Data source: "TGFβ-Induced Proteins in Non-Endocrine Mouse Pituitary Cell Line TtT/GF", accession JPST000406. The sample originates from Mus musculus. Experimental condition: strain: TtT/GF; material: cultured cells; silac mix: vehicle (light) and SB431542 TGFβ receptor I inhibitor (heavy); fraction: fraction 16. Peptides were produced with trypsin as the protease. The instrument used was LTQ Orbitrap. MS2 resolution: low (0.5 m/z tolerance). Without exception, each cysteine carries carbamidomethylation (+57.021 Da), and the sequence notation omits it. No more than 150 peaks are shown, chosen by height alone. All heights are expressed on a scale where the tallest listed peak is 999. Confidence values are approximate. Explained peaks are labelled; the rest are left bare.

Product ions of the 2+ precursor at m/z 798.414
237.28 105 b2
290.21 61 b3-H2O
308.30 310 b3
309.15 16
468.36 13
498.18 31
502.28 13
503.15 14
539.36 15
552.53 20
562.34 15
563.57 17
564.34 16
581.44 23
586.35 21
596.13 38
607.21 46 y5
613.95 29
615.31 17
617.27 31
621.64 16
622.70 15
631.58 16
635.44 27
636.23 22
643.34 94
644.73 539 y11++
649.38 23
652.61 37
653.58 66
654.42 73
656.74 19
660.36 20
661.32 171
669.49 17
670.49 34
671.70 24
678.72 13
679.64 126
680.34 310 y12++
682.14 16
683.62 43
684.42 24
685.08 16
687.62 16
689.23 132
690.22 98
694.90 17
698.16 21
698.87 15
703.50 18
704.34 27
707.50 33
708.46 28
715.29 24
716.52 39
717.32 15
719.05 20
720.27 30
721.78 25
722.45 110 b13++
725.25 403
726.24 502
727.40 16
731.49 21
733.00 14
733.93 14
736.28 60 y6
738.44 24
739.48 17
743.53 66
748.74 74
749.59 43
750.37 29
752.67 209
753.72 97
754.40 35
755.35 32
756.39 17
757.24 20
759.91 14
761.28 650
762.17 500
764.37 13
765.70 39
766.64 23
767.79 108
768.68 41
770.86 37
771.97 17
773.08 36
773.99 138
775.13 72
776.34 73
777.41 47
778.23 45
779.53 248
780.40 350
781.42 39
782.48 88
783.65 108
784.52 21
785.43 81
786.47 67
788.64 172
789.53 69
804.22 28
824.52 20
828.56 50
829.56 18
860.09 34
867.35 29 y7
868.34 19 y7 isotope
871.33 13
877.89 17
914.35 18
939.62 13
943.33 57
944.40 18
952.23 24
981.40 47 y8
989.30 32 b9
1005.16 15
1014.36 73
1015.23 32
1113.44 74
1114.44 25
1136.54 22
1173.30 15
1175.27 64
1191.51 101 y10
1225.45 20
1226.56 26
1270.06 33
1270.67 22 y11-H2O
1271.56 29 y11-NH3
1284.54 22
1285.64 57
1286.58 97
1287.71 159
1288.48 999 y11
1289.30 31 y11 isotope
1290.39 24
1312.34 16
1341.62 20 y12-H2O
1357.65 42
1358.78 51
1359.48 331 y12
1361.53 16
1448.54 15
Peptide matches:
1. VHAPPINMESVHMK(+6.02), confident
Elemental formula: C63[13C]6H112N20O19S2
Intensity explained: 29%
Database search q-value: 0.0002
Source protein: Coatomer subunit delta (Arcn1, Q5XJY5)
Protein's organism: Mus musculus
Measured neutral mass: 1594.813 Da